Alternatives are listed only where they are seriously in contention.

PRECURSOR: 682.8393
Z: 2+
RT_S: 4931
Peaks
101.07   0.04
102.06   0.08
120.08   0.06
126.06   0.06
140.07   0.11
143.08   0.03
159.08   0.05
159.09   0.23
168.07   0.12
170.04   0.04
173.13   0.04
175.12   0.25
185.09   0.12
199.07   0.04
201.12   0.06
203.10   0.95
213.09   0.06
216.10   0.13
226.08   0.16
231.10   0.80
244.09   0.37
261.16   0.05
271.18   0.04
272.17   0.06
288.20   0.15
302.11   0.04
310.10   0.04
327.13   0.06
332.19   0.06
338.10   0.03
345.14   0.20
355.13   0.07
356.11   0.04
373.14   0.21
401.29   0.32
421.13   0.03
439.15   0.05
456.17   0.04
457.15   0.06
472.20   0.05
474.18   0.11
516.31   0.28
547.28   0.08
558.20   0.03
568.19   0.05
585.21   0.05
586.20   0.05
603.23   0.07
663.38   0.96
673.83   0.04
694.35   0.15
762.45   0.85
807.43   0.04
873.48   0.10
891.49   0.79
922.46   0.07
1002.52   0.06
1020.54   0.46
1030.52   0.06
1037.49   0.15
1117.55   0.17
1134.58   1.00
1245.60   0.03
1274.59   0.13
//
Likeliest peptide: TENEEVFDILR, probability 0.99
Monoisotopic mass: 1363.6620 Da | Matched intensity: 82% | Cleavages seen: 9 of 10 | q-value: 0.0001 | Taxon: Marchantia polymorpha | Measured neutral mass: 1363.664 Da | Order not fixed by the main ion series: T1-E2
Assignments:
175.12	y1
288.20	y2
401.29	y3
516.31	y4
663.38	y5
332.19	y5 2+
762.45	y6
891.49	y7
1020.54	y8
1134.58	y9
231.10	b2
345.14	b3
474.18	b4
603.23	b5
271.18	y2-NH3
873.48	y7-H2O
1002.52	y8-H2O
1117.55	y9-NH3
1245.60	y10-H2O
213.09	b2-H2O
327.13	b3-H2O
456.17	b4-H2O
457.15	b4-NH3
585.21	b5-H2O
586.20	b5-NH3
203.10	a2
673.83	prec-H2O 2+
216.10	EN-CO internal
226.08	EN-H2O internal
244.09	EN internal
355.13	ENE-H2O internal
373.14	ENE internal
472.20	NEEV internal
102.06	imm. E
120.08	imm. F

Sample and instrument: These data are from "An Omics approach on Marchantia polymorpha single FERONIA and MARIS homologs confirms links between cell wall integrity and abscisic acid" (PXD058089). Derived from Marchantia polymorpha. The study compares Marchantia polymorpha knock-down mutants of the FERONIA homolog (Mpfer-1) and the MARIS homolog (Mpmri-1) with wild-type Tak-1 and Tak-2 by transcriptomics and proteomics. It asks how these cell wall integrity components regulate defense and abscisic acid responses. Experimental condition: run type: fraction series; material: thallus with rhizoids; pooled conditions: Tak-1, Tak-2, Mpfer-1, Mpmri-1; extract: strong cation exchange fractionation; fraction: SCX fraction 5. Proteolysis: trypsin. Fragmentation by HCD; spectra measured on Q Exactive Plus.